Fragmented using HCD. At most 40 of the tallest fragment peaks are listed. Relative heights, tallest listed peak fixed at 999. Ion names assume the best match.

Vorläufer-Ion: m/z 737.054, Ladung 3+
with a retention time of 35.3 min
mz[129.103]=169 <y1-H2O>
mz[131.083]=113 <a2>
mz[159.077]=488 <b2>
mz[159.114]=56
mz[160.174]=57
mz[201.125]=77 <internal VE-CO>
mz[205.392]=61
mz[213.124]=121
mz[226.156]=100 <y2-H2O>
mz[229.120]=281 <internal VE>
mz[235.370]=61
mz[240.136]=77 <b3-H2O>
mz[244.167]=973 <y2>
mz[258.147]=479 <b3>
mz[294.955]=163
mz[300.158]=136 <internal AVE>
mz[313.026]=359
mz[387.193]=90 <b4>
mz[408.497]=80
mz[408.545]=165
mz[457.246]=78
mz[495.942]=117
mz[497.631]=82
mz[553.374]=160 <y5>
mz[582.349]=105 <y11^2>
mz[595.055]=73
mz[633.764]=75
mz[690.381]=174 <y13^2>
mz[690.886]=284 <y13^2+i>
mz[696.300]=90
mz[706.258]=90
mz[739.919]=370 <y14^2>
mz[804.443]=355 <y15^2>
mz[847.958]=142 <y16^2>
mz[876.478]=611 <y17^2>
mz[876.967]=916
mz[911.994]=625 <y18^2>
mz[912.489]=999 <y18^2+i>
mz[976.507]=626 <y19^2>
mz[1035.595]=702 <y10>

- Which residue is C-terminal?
  Lysine, K.

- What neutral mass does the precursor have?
  2208.140 Da; that is (m/z − 1.00728) times 3.

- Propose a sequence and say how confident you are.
  SAVEAGSEVSEKPGQEAPVLPK
Confidence: 0.99
Other contenders: none found

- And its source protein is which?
  Nuclear autoantigenic sperm protein (NASP, P49321), residues 355 to 376.